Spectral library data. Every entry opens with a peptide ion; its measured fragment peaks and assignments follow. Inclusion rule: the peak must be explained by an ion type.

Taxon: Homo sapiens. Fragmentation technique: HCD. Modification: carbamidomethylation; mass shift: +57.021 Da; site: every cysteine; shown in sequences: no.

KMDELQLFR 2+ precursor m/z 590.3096
- 120.0801 ... 88 = Imm-F
- 158.0912 ... 41 = y1-NH3
- 175.1178 ... 219 = y1
- 242.1297 ... 28 = b2-H2O
- 243.1138 ... 53 = b2-NH3
- 245.0753 ... 62 = internal-DE
- 247.0733 ... 31 = internal-MD
- 260.1404 ... 61 = b2
- 305.1584 ... 62 = y2-NH3
- 322.1848 ... 106 = y2
- 353.1786 ... 33 = internal-ELQ-H2O
- 355.2309 ... 10 = internal-LQL
- 357.1580 ... 46 = b3-H2O
- 371.1928 ... 20 = internal-ELQ
- 375.1673 ... 63 = b3
- 376.1144 ... 42 = internal-MDE
- 418.2426 ... 48 = y3-NH3
- 435.2690 ... 146 = y3
- 489.1950 ... 22 = internal-MDEL
- 545.3171 ... 35 = y4-H2O
- 546.3036 ... 53 = y4-NH3
- 563.3268 ... 220 = y4
- 581.3061 ... 33 = p-H2O(2+)
- 581.7982 ... 102 = p-NH3(2+)
- 676.4095 ... 439 = y5
- 728.3274 ... 22 = b6-NH3
- 745.3521 ... 26 = b6
- 787.4390 ... 63 = y6-H2O
- 805.4511 ... 570 = y6
- 858.4288 ... 24 = b7
- 903.4520 ... 60 = y7-NH3
- 920.4778 ... 1000 = y7
- 1033.5028 ... 19 = y8-H2O
- 1034.4988 ... 33 = y8-NH3
- 1051.5177 ... 994 = y8
Estimated confidence: very strong

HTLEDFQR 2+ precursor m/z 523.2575
- 110.0720 ... 1000 = Imm-H
- 120.0816 ... 74 = Imm-F
- 158.0931 ... 71 = y1-NH3
- 175.1198 ... 331 = y1
- 239.1151 ... 173 = b2
- 276.1347 ... 74 = internal-FQ
- 450.2470 ... 533 = y3
- 514.2554 ... 541 = p-H2O(2+)
- 565.2773 ... 304 = y4
- 694.3211 ... 96 = y5
- 807.4018 ... 481 = y6
- 908.4479 ... 543 = y7
Estimated confidence: very strong

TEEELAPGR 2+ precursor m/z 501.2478
- 158.0923 ... 14 = y1-NH3
- 175.1187 ... 107 = y1
- 203.1023 ... 710 = a2
- 213.0871 ... 33 = b2-H2O
- 231.0971 ... 637 = b2
- 232.1387 ... 24 = y2
- 241.0822 ... 84 = internal-EE-H2O
- 259.0922 ... 105 = internal-EE
- 312.1659 ... 105 = y3-NH3
- 329.1923 ... 548 = y3
- 342.1279 ... 40 = b3-H2O
- 354.1659 ... 81 = internal-EEL-H2O
- 360.1398 ... 135 = b3
- 372.1750 ... 30 = internal-EEL
- 400.2296 ... 537 = y4
- 489.1826 ... 67 = b4
- 492.2458 ... 67 = p-H2O(2+)
- 513.3143 ... 439 = y5
- 624.3477 ... 73 = y6-H2O
- 642.3558 ... 487 = y6
- 771.3973 ... 1000 = y7
- 900.4343 ... 27 = y8
Estimated confidence: very strong

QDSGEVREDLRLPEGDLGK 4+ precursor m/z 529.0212
- 101.0717 ... 105 = a1
- 102.0558 ... 271 = Imm-E
- 129.1031 ... 549 = y1-H2O
- 130.0871 ... 319 = y1-NH3
- 147.1135 ... 469 = y1
- 186.1245 ... 194 = y2-H2O
- 187.0723 ... 79 = internal-GE
- 204.1352 ... 307 = y2
- 227.0676 ... 154 = b2-NH3
- 317.2199 ... 475 = y3
- 499.1807 ... 89 = b5-H2O
- 499.7137 ... 231 = b9-H2O(2+)
- 499.9451 ... 110 = y13(3+)
- 524.5184 ... 733 = p-H2O(4+)
- 524.7692 ... 865 = p-NH3(4+)
- 532.9644 ... 404 = y14(3+)
- 549.3220 ... 1000 = y10(2+)
- 575.9811 ... 115 = y15(3+)
- 576.3148 ... 183 = y15(3+)+i
- 594.9849 ... 322 = y16(3+)
- 623.9958 ... 335 = y17(3+)
- 624.3312 ... 428 = y17(3+)+i
- 662.3433 ... 151 = y18(3+)
- 691.3478 ... 93 = b12-NH3(2+)
- 890.4163 ... 152 = b16-NH3(2+)
Estimated confidence: very strong